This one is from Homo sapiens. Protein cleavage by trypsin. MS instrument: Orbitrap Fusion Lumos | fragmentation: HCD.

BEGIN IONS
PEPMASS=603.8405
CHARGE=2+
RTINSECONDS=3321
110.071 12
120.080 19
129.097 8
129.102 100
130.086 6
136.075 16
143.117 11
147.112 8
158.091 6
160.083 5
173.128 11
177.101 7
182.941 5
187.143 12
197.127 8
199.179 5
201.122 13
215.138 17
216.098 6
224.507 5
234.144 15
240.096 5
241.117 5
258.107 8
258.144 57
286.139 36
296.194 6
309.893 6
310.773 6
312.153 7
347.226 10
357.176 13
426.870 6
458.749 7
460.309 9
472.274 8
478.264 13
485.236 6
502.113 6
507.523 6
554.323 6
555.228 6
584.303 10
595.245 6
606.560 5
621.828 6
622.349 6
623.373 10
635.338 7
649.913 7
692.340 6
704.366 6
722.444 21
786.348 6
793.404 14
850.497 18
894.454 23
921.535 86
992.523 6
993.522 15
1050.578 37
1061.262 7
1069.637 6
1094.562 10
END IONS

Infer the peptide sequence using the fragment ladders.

Charge 2+ and m/z 603.8405 put the neutral mass of the precursor at 1205.666 Da.

y series (read from the C-terminus; start 19.018, water plus a proton):
y1 147.112: +128.094 = K
y2 234.144: +87.032 = S
y3 347.226: +113.082 = L/I
y4 460.309: +113.083 = L/I
y5 623.373: +163.064 = Y
y6 722.444: +99.071 = V
y7 850.497: +128.053 = Q
y8 921.535: +71.038 = A
y9 1050.578: +129.043 = E
Spacing between the final y ion and MH+: 156.10 = V with the terminal +57.02

Reading from the N-terminal end, the b series starts at a proton (1.007):
b2 286.139: +285.132 = a mass that would fit E + R, or V + W
b3 357.176: +71.037 = A
b4 485.236: +128.060 = Q
b5 584.303: +99.067 = V

The peptide comes out as [Carbamidomethyl]-VEAQVYILSK, calculated mass 1205.666 Da. The steps do not tell L from I, so the letters chosen there are not shown by the ladders.

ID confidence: good
Annotation:
mz,ion
129.102,a1
130.086,y1-17
136.075,imm(Y)
147.112,y1
173.128,LS-28 internal
201.122,LS internal
234.144,y2
258.144,a2
286.139,b2
347.226,y3
357.176,b3
460.309,y4
485.236,b4
584.303,b5
623.373,y5
722.444,y6
850.497,y7
921.535,y8
1050.578,y9